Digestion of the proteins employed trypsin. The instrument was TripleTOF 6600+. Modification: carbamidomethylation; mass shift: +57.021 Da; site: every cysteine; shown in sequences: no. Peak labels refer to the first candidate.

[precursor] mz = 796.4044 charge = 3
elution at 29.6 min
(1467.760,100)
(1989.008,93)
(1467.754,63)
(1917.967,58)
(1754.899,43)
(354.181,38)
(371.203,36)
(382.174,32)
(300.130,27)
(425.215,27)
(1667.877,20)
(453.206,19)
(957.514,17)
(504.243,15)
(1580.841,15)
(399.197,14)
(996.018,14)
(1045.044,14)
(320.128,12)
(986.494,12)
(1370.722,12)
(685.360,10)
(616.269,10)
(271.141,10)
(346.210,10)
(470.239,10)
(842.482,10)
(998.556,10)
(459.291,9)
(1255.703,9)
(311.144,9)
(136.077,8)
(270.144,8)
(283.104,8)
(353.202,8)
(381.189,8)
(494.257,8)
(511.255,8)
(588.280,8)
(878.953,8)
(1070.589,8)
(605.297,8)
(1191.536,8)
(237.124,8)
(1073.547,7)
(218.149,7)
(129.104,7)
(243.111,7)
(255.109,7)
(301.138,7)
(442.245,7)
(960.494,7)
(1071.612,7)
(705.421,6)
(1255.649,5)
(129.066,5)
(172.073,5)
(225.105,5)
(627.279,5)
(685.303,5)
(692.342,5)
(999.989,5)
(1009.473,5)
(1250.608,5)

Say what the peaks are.
mz,ion
218.15,y2
346.21,y3
459.29,y4
705.42,y6
842.48,y7
957.51,y8
1070.59,y9
1370.72,y12
1467.76,y13
1580.84,y14
1667.88,y15
1754.90,y16
1917.97,y17
1989.01,y18
129.07,b2
243.11,b3
300.13,b4
399.20,b5
470.24,b6
129.10,y1-H2O
986.49,y18-NH3^2
283.10,b4-NH3
381.19,b5-H2O
382.17,b5-NH3
453.21,b6-NH3
616.27,b7-NH3
371.20,a5
172.07,internal NG
271.14,internal NGV
136.08,Imm-Y

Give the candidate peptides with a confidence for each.
1) GANGVAYSSLPDNAIDHFVLQAK - 99%